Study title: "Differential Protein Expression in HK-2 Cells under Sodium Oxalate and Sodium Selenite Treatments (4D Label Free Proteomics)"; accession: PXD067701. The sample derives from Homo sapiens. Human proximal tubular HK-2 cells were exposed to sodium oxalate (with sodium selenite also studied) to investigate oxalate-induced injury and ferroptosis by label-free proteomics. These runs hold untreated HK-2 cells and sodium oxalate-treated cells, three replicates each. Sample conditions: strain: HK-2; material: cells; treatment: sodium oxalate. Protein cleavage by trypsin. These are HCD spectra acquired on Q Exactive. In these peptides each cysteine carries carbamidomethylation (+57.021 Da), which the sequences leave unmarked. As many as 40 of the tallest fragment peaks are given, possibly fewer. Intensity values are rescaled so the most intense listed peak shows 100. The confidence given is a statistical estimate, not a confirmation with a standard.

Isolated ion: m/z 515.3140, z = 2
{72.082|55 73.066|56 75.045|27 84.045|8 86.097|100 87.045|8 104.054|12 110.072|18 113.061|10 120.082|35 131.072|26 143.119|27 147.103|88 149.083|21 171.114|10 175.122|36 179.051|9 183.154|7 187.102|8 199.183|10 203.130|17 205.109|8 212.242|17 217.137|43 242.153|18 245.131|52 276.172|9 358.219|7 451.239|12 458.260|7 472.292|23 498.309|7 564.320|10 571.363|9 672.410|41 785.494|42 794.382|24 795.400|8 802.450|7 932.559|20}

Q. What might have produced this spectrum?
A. PFITVPLSR [confident, 99%]

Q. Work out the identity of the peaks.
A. 72.08 = V immonium; 86.10 = L/I immonium; 120.08 = F immonium; 175.12 = y1; 217.14 = a2; 245.13 = b2; 358.22 = b3; 472.29 = y4; 571.36 = y5; 672.41 = y6; 785.49 = y7; 932.56 = y8